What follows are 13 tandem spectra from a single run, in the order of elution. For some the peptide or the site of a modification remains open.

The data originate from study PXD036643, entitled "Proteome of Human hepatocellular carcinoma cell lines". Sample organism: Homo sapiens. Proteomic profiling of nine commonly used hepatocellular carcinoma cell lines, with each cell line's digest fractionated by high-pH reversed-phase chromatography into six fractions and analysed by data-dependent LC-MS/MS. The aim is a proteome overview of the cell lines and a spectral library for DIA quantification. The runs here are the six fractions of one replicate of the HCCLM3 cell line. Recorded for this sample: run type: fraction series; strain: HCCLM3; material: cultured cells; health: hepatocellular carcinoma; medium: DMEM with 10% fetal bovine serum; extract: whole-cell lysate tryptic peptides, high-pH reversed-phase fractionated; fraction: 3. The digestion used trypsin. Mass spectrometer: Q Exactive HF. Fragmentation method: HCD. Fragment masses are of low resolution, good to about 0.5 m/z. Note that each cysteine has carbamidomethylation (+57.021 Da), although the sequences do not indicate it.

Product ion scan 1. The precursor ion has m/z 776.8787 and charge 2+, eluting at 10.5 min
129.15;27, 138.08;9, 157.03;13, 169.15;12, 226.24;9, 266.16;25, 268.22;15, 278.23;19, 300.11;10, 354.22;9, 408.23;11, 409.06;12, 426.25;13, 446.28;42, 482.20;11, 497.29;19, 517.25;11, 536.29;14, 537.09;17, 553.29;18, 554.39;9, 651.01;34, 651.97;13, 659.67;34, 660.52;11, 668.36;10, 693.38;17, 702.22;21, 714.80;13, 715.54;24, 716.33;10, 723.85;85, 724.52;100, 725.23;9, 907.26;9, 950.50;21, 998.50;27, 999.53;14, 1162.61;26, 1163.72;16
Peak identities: 446.28 y4, 998.50 y9, 129.15 y1-H2O, 278.23 y2, 536.29 b4-H2O, 999.53 y9 M+1, 426.25 b3, 517.25 y5, 408.23 b3-H2O
ID: QCHKPQQQAPAMK via the M+1 peak
Reliability: 0.99
Mods: only the fixed ones; Molecular formula: C64H106N22O19S2; Backbone bonds with an ion: 5 of 12; Protein: PHD finger protein 3 (PHF3, Q92576); Taxon: Homo sapiens

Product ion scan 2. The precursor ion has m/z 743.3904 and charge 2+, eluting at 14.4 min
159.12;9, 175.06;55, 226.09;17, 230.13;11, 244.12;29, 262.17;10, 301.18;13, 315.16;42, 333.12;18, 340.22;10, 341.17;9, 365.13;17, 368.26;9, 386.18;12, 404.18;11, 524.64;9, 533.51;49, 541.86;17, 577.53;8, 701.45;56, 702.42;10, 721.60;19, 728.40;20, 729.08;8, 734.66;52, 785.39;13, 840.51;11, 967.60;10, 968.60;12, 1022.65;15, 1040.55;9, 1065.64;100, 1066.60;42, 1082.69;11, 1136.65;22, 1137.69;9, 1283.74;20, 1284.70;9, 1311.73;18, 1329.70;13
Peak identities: 701.45 y6, 175.06 b2 or y1, 734.66 parent-H2O++, 315.16 b4-H2O, 244.12 b3-H2O, 1136.65 y10-NH3, 1311.73 y12, 333.12 b4, 541.86 y9++ or b11++, 785.39 b8, 386.18 b5-H2O or y3-H2O, 968.60 y8-NH3, 404.18 b5 or y3, 840.51 y7-NH3, 1082.69 y9, 262.17 b3, 702.42 y6 M+1, 967.60 y8-H2O or a10, 1137.69 y10-NH3 M+1, 577.53 y10++
ID: SSSAAPQRPISTQR
Reliability: 0.99
Mods: none; Molecular formula: C60H104N22O22; Backbone bonds with an ion: 5 of 13; Protein: Microtubule-associated protein RP/EB family member 1 (MAPRE1, Q15691); Taxon: Homo sapiens; Peptide ends: one end was not made by the enzyme

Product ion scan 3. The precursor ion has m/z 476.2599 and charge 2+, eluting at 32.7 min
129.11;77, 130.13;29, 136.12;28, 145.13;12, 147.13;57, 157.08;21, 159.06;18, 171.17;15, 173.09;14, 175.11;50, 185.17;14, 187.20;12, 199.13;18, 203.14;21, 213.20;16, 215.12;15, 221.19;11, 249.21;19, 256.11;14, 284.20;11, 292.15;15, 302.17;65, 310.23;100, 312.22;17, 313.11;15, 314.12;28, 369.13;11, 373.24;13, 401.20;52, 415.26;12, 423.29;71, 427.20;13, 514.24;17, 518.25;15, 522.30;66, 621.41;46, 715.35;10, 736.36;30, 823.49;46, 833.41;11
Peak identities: 310.23 y2, 129.11 b2, 423.29 y3, 522.30 y4, 147.13 y1, 823.49 y7, 621.41 y5, 736.36 y6, 136.12 imm Y, 292.15 y2-H2O
ID: GASDVVLYK
Reliability: 0.99
Mods: none; Molecular formula: C43H70N10O14; Backbone bonds with an ion: 7 of 8; Protein: Phenylalanine--tRNA ligase beta subunit (FARSB, Q9NSD9); Taxon: Homo sapiens; Peptide ends: one end was not made by the enzyme

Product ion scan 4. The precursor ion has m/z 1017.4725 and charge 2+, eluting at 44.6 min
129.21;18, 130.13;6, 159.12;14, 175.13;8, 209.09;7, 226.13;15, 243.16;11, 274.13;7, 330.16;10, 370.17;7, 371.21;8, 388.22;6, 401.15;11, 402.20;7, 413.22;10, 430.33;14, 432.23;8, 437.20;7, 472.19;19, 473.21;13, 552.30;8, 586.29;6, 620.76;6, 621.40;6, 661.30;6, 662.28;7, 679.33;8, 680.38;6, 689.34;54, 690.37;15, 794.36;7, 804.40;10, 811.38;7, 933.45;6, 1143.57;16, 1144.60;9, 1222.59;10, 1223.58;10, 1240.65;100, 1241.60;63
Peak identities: 1240.65 y12, 1241.60 y12 M+1, 689.34 y7, 1143.57 y11, 690.37 y7 M+1, 430.33 y4, 413.22 y4-NH3, 1223.58 y12-NH3, 804.40 y8, 1222.59 y12-H2O, 1144.60 y11 M+1, 371.21 b3-NH3, 175.13 y1, 679.33 b5, 274.13 b2, 794.36 b6, 370.17 b3-H2O, 662.28 b5-NH3, 933.45 y9, 661.30 b5-H2O, 620.76 y12++, 388.22 b3
ID: WSNKYDPPLEDGAMPSAR
Reliability: 0.99
Mods: none; Molecular formula: C89H132N24O29S; Backbone bonds with an ion: 10 of 17; Protein: F-actin-capping protein subunit beta (CAPZB, P47756); Taxon: Homo sapiens; Peptide ends: one end was not made by the enzyme

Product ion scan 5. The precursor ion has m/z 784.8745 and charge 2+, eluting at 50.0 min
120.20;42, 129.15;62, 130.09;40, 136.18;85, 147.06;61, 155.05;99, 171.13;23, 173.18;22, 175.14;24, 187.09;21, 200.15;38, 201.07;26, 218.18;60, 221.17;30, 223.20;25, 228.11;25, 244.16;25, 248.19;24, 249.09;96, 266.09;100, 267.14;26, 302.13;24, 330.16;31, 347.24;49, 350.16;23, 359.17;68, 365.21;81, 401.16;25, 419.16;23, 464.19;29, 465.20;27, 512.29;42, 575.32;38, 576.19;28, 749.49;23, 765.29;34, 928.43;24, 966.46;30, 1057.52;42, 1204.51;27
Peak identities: 266.09 b2, 249.09 b2-NH3, 136.18 imm Y, 365.21 y3 or b3, 129.15 y1-H2O, 147.06 y1, 218.18 y2, 347.24 y3-H2O or b3-H2O, 120.20 imm F, 1057.52 b9, 512.29 y4, 575.32 b5-H2O, 200.15 y2-H2O, 765.29 b7, 464.19 b4, 1204.51 y10 or b10, 248.19 b2-H2O, 928.43 b8
ID: HQVVEDGYEFFAK
Reliability: 0.99
Mods: none; Molecular formula: C73H101N17O22; Backbone bonds with an ion: 7 of 12; Peptide ends: one end was not made by the enzyme

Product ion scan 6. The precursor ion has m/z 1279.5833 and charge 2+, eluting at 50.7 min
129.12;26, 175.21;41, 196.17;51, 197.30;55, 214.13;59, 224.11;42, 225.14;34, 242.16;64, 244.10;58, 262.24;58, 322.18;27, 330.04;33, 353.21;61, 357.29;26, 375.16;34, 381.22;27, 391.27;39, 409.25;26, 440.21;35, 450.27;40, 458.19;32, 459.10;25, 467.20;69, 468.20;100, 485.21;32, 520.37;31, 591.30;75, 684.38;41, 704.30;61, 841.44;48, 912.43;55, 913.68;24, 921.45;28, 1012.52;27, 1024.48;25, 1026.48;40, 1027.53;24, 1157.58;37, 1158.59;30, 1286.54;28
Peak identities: 468.20 b4-NH3, 591.30 y5, 467.20 b4-H2O, 242.16 b2, 704.30 y6, 353.21 b3-NH3, 214.13 a2, 262.24 y2, 912.43 y8, 841.44 y7, 224.11 b2-H2O, 175.21 y1, 1026.48 y9, 391.27 y3, 1157.58 y10, 485.21 b4, 520.37 y4, 1158.59 y10 M+1, 1286.54 y11, 1027.53 y9 M+1
ID: QIQDMTPLSEQEMNAHLAEESR via the M+1 peak
Reliability: 0.98
Mods: none; Molecular formula: C104H169N31O40S2; Backbone bonds with an ion: 13 of 21; Protein: Plexin-D1 (PLXND1, Q9Y4D7); Taxon: Homo sapiens

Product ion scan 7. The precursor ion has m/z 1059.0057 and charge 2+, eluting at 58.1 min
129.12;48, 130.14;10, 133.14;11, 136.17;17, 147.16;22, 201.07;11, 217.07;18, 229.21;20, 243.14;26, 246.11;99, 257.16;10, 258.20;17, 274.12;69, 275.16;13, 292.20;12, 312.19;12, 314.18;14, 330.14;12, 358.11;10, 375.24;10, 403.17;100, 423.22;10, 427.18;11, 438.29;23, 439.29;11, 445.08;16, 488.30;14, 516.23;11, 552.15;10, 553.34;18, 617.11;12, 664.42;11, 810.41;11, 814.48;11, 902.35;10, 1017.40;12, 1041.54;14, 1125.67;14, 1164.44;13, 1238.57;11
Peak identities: 403.17 b3, 246.11 a2, 274.12 b2, 129.12 y1-H2O, 438.29 y3, 147.16 y1, 553.34 y4, 136.17 imm Y, 258.20 y2-NH3, 488.30 a4, 1125.67 y9, 810.41 y6, 516.23 b4, 133.14 a1, 664.42 y5-H2O, 1238.57 y10, 257.16 y2-H2O, 375.24 a3
ID: CLELFSELAEDKEN[+0.9840]YKK
Reliability: 0.95
Mods: deamidation on N14; Molecular formula: C93H145N21O33S; Backbone bonds with an ion: 9 of 16; Protein: Heat shock protein HSP 90-beta (HSP90AB1, P08238); Taxon: Homo sapiens

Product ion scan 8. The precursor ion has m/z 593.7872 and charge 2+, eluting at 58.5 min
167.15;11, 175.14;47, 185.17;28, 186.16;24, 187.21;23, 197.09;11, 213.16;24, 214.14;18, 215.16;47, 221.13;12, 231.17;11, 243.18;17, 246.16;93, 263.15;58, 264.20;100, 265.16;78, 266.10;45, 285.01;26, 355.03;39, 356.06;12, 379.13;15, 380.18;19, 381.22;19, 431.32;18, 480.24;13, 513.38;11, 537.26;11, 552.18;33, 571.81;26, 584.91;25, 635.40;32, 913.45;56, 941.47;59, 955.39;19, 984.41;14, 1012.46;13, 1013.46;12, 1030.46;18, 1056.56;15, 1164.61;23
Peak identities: 246.16 y2, 941.47 b8, 175.14 y1, 215.16 b2, 552.18 b5, 635.40 y5, 584.91 parent-H2O++, 955.39 y8-NH3, 1056.56 y9-NH3, 1012.46 b9, 197.09 b2-H2O, 537.26 y9++
ID: LTAEDLFEAR, carrying a sodium ion in place of a proton (+21.982 Da) at an undetermined site
Reliability: 0.90
Protein: Plectin (PLEC, Q15149); Taxon: Homo sapiens

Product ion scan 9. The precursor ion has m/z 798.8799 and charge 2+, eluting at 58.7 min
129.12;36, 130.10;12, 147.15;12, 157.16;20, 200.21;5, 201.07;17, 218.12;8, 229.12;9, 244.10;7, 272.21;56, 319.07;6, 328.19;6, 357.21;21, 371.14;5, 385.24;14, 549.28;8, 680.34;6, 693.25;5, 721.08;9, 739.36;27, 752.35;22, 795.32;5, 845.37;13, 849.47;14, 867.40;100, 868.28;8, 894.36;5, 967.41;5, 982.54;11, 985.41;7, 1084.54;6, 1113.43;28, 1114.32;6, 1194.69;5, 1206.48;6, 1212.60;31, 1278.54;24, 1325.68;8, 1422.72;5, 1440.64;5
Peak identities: 272.21 b3, 129.12 a2, 1212.60 y12, 1113.43 y11, 1278.54 b13, 752.35 b7, 357.21 a4, 157.16 b2, 201.07 y2-NH3, 849.47 b8, 385.24 b4, 845.37 y9, 147.15 y1, 982.54 y10, 721.08 y14++, 218.12 y2, 1325.68 y13, 244.10 a3, 319.07 y3, 1114.32 y11 M+1, 1440.64 y14, 200.21 y2-H2O, 1194.69 y12-H2O
ID: GVDIVMDPLGGSDTAK, carrying a sodium ion in place of a proton (+21.982 Da) at an undetermined site
Reliability: 0.90
Protein: Synaptic vesicle membrane protein VAT-1 homolog (VAT1, Q99536); Taxon: Homo sapiens

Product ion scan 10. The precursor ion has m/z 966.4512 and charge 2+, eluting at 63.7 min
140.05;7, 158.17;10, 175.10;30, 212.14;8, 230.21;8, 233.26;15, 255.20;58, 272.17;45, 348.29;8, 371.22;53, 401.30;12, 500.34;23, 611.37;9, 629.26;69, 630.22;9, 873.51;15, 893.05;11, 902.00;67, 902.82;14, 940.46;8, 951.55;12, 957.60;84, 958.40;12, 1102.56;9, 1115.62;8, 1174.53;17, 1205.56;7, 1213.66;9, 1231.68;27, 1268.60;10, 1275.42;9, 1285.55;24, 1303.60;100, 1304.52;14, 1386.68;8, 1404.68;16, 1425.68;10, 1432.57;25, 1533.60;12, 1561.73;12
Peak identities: 1303.60 b12, 957.60 parent-H2O++, 629.26 y5, 902.00 y16++, 255.20 y2-NH3, 371.22 y3, 272.17 y2, 175.10 y1, 1432.57 b13, 1285.55 y11, 500.34 y4, 873.51 y15++, 1304.52 b12 M+1, 1561.73 b14, 893.05 y16-H2O++, 158.17 y1-NH3, 1268.60 y11-NH3, 630.22 y5 M+1, 611.37 y5-H2O
ID: EGPYSISVLYGDEEVPR and a sodium ion in place of a proton (+21.982 Da), position not fixed by the fragments
Reliability: 0.90
Protein: Filamin-A (FLNA, P21333); Taxon: Homo sapiens

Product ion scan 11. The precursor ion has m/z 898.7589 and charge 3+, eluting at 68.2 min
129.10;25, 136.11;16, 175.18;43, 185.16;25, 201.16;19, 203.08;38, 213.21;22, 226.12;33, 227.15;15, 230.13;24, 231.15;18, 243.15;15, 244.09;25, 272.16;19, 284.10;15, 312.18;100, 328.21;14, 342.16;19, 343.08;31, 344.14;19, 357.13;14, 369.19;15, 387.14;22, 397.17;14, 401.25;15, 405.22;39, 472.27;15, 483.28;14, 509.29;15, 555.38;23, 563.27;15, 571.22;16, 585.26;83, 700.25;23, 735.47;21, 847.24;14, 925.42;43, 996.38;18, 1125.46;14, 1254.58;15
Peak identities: 312.18 y2, 585.26 y5, 175.18 y1, 925.42 y8, 405.22 b4, 203.08 b2, 185.16 b2-H2O, 700.25 y6, 387.14 b4-H2O, 272.16 b3-H2O, 996.38 y9, 563.27 y10++, 1254.58 y11, 1125.46 y10
ID: DSSDIGWVLELPKEEAPQN[+0.9840]GTDHR
Reliability: 0.90
Mods: deamidation on N19; Molecular formula: C115H176N32O43; Backbone bonds with an ion: 10 of 23; Protein: Protein FAM83G (FAM83G, A6ND36); Taxon: Homo sapiens

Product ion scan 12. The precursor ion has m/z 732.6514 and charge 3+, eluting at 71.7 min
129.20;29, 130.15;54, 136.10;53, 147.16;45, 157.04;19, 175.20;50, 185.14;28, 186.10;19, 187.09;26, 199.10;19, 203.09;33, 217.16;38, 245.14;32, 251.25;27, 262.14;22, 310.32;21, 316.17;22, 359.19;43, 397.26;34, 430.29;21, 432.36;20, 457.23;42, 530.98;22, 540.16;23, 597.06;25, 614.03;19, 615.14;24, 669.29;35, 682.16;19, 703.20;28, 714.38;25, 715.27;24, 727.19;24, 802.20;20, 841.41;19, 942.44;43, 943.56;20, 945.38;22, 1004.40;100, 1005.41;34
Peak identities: 1004.40 b9, 130.15 y1-NH3, 136.10 imm Y, 175.20 a2, 147.16 y1, 942.44 y8, 669.29 b12-H2O++, 1005.41 b9 M+1, 397.26 y3, 203.09 b2, 129.20 y1-H2O, 185.14 b2-H2O, 597.06 y10++, 540.16 y9++, 310.32 y2, 802.20 y14++, 943.56 y8 M+1, 199.10 y3++, 841.41 y7
ID: TTFDEAMADLHTLSEDSYK + a sodium ion in place of a proton (+21.982 Da) (site open)
Reliability: 0.90
Protein: 14-3-3 protein sigma (SFN, P31947); Taxon: Homo sapiens

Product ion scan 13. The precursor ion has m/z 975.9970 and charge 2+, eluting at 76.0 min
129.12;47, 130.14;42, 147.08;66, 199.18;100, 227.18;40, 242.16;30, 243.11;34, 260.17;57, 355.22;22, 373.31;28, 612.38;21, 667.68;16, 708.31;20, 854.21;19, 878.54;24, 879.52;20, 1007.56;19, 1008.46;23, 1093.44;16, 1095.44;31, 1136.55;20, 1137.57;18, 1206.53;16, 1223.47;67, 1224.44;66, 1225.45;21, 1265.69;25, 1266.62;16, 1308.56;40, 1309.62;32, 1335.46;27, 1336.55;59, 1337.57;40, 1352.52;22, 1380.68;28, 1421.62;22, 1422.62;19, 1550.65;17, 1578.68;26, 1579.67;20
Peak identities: none made
ID: none found